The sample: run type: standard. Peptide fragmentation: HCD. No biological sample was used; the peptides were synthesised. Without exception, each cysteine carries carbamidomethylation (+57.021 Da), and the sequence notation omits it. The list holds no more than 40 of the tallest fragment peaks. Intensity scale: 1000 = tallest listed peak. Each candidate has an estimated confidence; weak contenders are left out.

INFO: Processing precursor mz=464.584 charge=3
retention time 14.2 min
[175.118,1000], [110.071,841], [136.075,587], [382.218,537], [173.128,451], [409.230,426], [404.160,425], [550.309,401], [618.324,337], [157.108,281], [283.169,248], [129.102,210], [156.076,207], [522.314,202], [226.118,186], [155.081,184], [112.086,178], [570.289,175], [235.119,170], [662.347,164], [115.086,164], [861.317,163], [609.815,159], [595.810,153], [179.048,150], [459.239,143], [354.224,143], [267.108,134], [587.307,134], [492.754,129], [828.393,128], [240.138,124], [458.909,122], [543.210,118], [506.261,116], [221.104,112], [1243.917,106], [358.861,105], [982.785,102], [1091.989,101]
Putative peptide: RPGAPAYNRPHR
Posterior probability: 0.99
Lower-ranked matches: n/a
PTMs: none
Theoretical neutral mass: 1390.7330 Da
Matched intensity: 64%
Order taken from the database: P2-A4, Y7-N8, P10-H11
Peak assignments:
[175.118,1000] (y1), [110.071,841] (immonium H), [136.075,587] (immonium Y), [382.218,537] (b4), [173.128,451] (none), [409.230,426] (y3), [404.160,425] (none), [550.309,401] (b6), [618.324,337] (y11++), [157.108,281] (y1-H2O), [283.169,248] (y4++), [129.102,210] (none), [156.076,207] (none), [522.314,202] (a6), [226.118,186] (int PGA), [155.081,184] (int PG), [112.086,178] (immonium R-NH3), [570.289,175] (none), [235.119,170] (int PH), [662.347,164] (y5-NH3), [115.086,164] (none), [861.317,163] (none), [609.815,159] (y11-NH3++), [595.810,153] (none), [179.048,150] (none), [459.239,143] (none), [354.224,143] (a4), [267.108,134] (none), [587.307,134] (none), [492.754,129] (none), [828.393,128] (none), [240.138,124] (b5++), [458.909,122] (p-NH3+++), [543.210,118] (none), [506.261,116] (none), [221.104,112] (none), [1243.917,106] (none), [358.861,105] (none), [982.785,102] (none), [1091.989,101] (none)